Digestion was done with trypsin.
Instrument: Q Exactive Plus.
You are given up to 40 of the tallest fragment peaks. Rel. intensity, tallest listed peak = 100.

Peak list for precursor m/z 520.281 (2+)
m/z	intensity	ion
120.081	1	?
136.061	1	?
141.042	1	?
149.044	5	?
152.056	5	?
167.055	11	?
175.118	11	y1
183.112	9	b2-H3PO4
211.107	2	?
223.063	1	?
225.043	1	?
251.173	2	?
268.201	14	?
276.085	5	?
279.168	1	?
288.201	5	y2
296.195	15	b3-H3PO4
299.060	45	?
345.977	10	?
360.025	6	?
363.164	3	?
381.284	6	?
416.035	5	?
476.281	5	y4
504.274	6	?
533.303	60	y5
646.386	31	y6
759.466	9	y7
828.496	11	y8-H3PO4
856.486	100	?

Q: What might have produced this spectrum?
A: LS[+79.9663]LIGSTLR
Estimated probability: 0.99

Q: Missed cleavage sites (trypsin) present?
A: The peptide contains none.

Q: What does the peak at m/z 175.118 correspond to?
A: That peak, m/z 175.118, is y1: the last residue (R), charge 1+.